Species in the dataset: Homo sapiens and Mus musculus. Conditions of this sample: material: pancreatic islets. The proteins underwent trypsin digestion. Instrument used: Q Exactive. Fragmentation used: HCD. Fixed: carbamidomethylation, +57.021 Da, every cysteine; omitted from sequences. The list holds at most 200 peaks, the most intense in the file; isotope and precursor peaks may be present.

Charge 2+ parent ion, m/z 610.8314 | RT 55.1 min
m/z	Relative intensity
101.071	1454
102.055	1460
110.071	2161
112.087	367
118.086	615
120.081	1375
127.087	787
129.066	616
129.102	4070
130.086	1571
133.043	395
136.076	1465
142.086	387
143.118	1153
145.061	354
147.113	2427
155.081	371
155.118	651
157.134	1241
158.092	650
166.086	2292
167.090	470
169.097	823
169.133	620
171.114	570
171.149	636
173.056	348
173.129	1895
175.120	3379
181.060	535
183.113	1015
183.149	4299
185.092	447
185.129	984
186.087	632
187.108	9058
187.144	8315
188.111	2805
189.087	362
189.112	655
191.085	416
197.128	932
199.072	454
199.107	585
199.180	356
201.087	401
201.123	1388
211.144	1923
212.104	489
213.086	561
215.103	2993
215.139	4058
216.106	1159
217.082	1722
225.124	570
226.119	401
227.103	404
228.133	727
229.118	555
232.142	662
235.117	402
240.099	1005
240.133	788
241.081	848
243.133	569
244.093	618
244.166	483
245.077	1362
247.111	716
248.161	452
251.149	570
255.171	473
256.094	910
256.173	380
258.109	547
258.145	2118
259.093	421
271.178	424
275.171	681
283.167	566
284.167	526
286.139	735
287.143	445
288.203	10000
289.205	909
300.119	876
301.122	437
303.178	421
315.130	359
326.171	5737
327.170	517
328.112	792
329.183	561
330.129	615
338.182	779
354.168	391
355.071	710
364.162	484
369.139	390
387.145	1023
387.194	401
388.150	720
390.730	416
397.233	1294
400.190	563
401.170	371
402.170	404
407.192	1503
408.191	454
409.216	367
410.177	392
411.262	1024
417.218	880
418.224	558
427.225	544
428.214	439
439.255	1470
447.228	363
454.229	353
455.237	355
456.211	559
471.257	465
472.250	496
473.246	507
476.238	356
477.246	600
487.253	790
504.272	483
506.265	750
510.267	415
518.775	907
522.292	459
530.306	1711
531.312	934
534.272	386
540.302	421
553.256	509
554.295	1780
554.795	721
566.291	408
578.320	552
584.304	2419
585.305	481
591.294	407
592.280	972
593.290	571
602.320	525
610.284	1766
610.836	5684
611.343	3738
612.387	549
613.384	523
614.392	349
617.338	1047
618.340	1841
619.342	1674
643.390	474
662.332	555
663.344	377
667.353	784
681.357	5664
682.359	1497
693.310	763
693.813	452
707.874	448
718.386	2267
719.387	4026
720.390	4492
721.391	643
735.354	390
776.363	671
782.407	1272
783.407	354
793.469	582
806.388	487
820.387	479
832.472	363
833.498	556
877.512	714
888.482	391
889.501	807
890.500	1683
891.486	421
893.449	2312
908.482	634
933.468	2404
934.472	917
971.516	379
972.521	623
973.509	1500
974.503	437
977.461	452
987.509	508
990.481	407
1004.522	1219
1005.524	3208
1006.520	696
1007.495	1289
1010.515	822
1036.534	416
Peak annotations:
* 147.113 = y1 +K
* 275.171 = y2 +Q
* 487.253 = y4 +PD
* 584.304 = y5 +P
* 681.357 = y6 +P
* 782.407 = y7 +T
* 1010.515 = y9 +DI
* 211.144 = b2 +PL
* 326.171 = b3 +D
* 439.255 = b4 +I
* 540.302 = b5 +T
* 129.102 = y1-H2O
* 130.086 = y1-NH3
* 258.145 = y2-NH3
* 566.291 = y5-H2O
* 663.344 = y6-H2O
* 522.292 = b5-H2O
* 183.149 = a2
* 411.262 = a4
* 602.320 = p-NH3++
* 101.071 = imm(Q)
* 585.305 = y5 iso1
* 682.359 = y6 iso1
* 783.407 = y7 iso1
Best hit: PLDITPPPDQK (very strong)
Mods: none | Intensity explained: 19% | Bond coverage: 8 of 10 | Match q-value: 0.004 | From protein: Protein mono-ADP-ribosyltransferase PARP4 (PARP4, Q9UKK3) | Position in protein: 97-107 | Taxon: Homo sapiens